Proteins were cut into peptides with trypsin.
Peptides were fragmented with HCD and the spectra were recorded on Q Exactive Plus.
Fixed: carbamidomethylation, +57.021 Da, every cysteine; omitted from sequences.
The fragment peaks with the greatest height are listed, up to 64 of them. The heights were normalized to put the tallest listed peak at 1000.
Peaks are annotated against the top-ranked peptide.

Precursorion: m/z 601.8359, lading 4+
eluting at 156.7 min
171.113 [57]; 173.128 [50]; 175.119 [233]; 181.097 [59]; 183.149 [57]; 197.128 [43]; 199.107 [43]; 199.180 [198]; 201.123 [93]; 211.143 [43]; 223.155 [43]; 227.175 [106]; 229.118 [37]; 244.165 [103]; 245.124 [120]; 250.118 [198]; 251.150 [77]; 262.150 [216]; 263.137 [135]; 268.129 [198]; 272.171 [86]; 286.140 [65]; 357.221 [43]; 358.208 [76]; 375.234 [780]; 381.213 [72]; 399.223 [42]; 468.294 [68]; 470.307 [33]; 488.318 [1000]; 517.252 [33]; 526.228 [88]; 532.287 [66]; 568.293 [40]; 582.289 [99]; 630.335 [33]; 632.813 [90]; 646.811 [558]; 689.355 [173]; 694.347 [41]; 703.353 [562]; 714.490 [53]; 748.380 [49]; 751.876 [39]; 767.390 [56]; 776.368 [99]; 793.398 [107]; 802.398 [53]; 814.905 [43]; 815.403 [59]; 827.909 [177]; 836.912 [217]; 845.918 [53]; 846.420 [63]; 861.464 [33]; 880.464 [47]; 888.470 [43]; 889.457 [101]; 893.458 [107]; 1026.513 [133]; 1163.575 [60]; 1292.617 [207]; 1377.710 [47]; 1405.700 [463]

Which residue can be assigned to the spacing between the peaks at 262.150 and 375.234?
Difference 113.084, in line with leucine or isoleucine (L/I) (residue mass 113.084).

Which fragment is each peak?
y_4 (488.318), y_3 (375.234), b_11 2+ (703.353), b_10 2+ (646.811), b_11 (1405.700), y_1 (175.119), b_14-H2O 2+ (836.912), y_2 (262.150), b_10 (1292.617), int. PTS-H2O (268.129), int. LL-CO (199.180), b_8 (1026.513), y_2-NH3 (245.124), b_15-H2O 2+ (893.458), b_13-H2O 2+ (793.398), int. LL (227.175), b_7 (889.457), b_9 2+ (582.289), b_6 (776.368), int. SL (201.123), b_4 (526.228), int. LH (251.150), y_3-NH3 (358.208), int. PTS (286.140), b_14 2+ M+1 (846.420), b_9 (1163.575), int. PT-H2O (181.097), int. PT-CO (171.113), int. IP-CO (183.149), b_13 2+ (802.398), b_14 2+ (845.918), y_6 (714.490), int. SL-CO (173.128), a_6 (748.380), a_11 (1377.710), y_3-H2O (357.221), int. PT (199.107), int. LH-CO (223.155), int. IP (211.143), int. IPTS (399.223), b_11-H2O 2+ (694.347), b_12 2+ (751.876), int. LD (229.118), y_4-H2O (470.307), int. LHHE (517.252), a_7 (861.464)

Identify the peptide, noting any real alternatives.
1. (-17.03)-QWLDLHLHHEIPTSLLILSR - firm, 99%

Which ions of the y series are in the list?
y1, y2, y3, y4 and y6.

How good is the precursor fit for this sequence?
Theoretical m/z 601.8339; mass error +3.4 ppm.